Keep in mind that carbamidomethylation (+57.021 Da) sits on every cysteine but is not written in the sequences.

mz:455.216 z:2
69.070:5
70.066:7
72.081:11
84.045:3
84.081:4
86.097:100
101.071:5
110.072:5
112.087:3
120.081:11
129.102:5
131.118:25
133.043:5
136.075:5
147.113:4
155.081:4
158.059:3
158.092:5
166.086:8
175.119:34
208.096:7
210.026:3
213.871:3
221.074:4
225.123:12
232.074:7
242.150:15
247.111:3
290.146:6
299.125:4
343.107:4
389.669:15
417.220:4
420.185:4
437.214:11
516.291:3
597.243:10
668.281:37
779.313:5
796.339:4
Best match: IQACFDR (99%)
Calculated monoisotopic mass: 908.4174 Da
Share of listed intensity explained: 72%
Cleavages seen: 6 of 6
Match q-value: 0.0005
Precursor neutral mass: 908.417 Da
Order taken from the database: none
Fragment assignments: 84.045: Q-NH3 immonium; 86.097: L/I immonium; 101.071: Q immonium; 112.087: R-NH3 immonium; 120.081: F immonium; 133.043: C(cam) immonium; 158.092: y1-NH3; 175.119: y1; 225.123: b2-NH3; 232.074: AC internal; 242.150: b2; 290.146: y2; 299.125: y4^2+; 389.669: y6-H2O^2+; 420.185: y3-NH3; 437.214: y3; 597.243: y4; 668.281: y5; 779.313: y6-NH3; 796.339: y6

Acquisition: Species listed for the study: Bos taurus and Mus musculus. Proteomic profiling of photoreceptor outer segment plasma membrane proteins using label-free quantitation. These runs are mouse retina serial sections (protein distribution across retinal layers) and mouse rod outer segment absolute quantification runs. Recorded for this sample: material: retina serial section; section number: 1. Digestion enzyme: trypsin. Tandem mass spectra were obtained on Q Exactive HF by means of HCD fragmentation.